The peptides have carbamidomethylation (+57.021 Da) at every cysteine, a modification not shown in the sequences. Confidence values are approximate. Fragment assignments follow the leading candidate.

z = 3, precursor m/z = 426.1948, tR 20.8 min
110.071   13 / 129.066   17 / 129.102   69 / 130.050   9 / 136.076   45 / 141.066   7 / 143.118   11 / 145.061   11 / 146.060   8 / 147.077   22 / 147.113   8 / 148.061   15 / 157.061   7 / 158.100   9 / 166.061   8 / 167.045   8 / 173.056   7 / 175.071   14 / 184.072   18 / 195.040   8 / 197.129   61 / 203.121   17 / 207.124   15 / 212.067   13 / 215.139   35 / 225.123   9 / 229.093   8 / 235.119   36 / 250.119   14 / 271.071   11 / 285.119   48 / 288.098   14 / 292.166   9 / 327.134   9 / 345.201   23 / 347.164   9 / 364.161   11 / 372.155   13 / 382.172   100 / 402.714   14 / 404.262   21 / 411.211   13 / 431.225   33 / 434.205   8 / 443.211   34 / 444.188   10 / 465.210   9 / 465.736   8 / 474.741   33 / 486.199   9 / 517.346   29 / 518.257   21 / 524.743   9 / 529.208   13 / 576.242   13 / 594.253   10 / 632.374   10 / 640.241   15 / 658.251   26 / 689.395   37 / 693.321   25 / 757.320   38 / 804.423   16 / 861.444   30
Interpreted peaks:
y3 382.172
y2 285.119
Y immonium 136.076
y6 757.320
y7++ 443.211
y5 658.251
y6-CH4SO 693.321
y5-H2O 640.241
y1 148.061
y7-CH4SO++ 411.211
b2-NH3 212.067
H immonium 110.071
y4 529.208
a3 364.161
y5-CH4SO 594.253
y8++ 524.743
y4-CH4SO 465.210
y1-H2O 130.050
y7-H2O++ 434.205
b2 229.093
Matches:
1. NNYKVEM[Oxidation]PHE (almost certain)
PTMs: oxidation on M7 | Chemical formula: C54H81N15O19S | Theoretical neutral mass: 1275.5554 Da | Mass error: +5.6 ppm | Share of listed intensity explained: 37% | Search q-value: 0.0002 | Protein: NTP transferase domain-containing protein (SMUL_2481, A0AA86AN62)

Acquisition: Species listed for the study: Sulfurospirillum multivorans and Sulfurospirillum cavolei NBRC 109482. Proteins were proteolysed with trypsin. For these measurements the instrument was Orbitrap Fusion and fragmentation was done by HCD.